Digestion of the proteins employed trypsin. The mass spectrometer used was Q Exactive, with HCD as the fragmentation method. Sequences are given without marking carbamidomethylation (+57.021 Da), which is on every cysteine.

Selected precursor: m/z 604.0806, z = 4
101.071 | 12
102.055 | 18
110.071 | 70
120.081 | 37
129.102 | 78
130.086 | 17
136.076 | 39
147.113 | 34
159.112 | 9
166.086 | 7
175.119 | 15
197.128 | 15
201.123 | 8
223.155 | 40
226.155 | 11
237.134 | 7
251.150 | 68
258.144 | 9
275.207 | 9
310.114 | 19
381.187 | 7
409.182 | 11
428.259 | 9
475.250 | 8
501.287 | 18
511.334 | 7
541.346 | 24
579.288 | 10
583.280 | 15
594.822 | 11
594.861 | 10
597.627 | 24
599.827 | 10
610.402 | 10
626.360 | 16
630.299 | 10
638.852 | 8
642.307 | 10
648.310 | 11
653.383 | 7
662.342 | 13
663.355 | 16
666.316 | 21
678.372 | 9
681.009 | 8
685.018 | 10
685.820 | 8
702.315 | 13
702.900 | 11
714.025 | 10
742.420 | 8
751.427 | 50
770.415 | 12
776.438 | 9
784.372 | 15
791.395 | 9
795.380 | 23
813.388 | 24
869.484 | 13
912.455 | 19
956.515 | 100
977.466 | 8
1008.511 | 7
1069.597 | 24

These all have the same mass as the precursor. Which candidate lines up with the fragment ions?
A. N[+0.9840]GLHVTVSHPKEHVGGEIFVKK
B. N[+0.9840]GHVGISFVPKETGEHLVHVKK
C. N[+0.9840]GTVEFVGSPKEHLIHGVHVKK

Pick B, N[+0.9840]GHVGISFVPKETGEHLVHVKK.

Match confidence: very high
Fragment annotation:
- imm(E), 102.055
- imm(H), 110.071
- imm(F), 120.081
- y1-H2O, 129.102
- y1-NH3, 130.086
- y1, 147.113
- int(GIS), 258.144
- y2, 275.207
- b3, 310.114
- a4, 381.187
- b4, 409.182
- y13+++, 501.287
- y4, 511.334
- b6, 579.288
- precursor-NH3++++, 599.827
- y5, 610.402
- y11++, 638.852
- int(PKETGE), 642.307
- b7-H2O, 648.310
- b7, 666.316
- y12++, 702.900
- y13-H2O++, 742.420
- y13++, 751.427
- b8-H2O, 795.380
- b8, 813.388
- b9, 912.455